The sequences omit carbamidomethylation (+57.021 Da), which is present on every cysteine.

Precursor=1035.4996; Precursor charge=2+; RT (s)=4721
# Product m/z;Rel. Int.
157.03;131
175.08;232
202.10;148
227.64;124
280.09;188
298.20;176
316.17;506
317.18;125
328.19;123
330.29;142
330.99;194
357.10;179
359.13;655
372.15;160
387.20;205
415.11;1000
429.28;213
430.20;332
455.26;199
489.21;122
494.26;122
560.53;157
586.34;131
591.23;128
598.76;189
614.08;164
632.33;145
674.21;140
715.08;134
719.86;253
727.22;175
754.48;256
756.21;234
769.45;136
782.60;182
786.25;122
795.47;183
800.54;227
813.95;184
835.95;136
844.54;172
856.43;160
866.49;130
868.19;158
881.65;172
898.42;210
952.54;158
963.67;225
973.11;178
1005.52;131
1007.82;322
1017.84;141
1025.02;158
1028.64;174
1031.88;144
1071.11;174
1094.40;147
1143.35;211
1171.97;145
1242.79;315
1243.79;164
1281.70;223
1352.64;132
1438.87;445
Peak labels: 175.08 [y1], 359.13 [y3], 430.20 [y4], 800.54 [y7], 1028.64 [y9], 1242.79 [y11], 1438.87 [y13], 719.86 [y13 2+], 202.10 [b2], 316.17 [b3], 415.11 [b4], 632.33 [b6], 157.03 [y1-H2O], 298.20 [b3-H2O], 455.26 [b5-NH3], 387.20 [a4], 1243.79 [y11 isotope]
Likeliest peptide: (+43.01)-ASNVGCPVTLNNPLCAPSR [strong]
Formula: C84H140N28O29S2
Calculated mass: 2068.9782 Da
Mass error: +3.1 ppm
Share of listed intensity explained: 40%
Cleavages seen: 10 of 18
Protein: Septum site-determining protein MinD (minD, A0A1S1P9K6)
Protein positions: 218-236
Organism: Methylorubrum extorquens
Precursor neutral mass: 2068.985 Da

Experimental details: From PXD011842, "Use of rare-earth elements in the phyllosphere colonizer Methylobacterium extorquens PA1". Taxon: Methylorubrum extorquens PA1. Experimental condition: strain: PA1; material: bacterial cells. The peptides come from proteins digested with trypsin. The instrument was Orbitrap Fusion, and the fragmentation method was HCD. MS2 resolution: low (0.5 m/z tolerance).